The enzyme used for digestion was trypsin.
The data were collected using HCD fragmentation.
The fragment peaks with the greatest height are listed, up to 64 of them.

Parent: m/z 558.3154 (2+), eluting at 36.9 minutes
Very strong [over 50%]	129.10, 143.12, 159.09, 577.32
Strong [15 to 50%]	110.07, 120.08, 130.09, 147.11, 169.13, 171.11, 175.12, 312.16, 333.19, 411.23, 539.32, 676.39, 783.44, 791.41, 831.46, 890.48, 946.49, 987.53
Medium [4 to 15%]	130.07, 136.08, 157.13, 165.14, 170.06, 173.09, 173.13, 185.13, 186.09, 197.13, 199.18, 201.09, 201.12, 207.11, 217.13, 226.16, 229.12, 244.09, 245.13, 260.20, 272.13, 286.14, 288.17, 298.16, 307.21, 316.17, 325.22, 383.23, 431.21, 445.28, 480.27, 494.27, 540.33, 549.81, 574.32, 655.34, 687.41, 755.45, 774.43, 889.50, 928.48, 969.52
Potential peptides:
1. KPVDVPFWK	very strong, 99%
Modified residues: none | Formula: C56H82N12O12 | Theoretical neutral mass: 1114.6175 Da | Explained intensity: 63% | Bonds covered: 8 of 8
What each peak is:
y1: 147.11
y2: 333.19
y3: 480.27
y4: 577.32
y5: 676.39
y6: 791.41
y7: 890.48
y8: 987.53
y8^2: 494.27
b2: 226.16
b3: 325.22
b5: 539.32
b7: 783.44
b8: 969.52
y1-H2O: 129.10
y1-NH3: 130.09
y2-NH3: 316.17
b3-H2O: 307.21
a7: 755.45
prec-NH3^2: 549.81
int PV-CO: 169.13
int PV: 197.13
int PF-CO: 217.13
int PF: 245.13
int PVD: 312.16
int PVDV: 411.23
int PFW: 431.21
immonium F: 120.08
immonium W: 159.09
Apparently also in the isolation window: GLDGSLENAIK (2+), giving b2 171.11, y2 260.20, b3 286.14, y4 445.28, y5 574.32, y6 687.41, y8 831.46, y9 946.49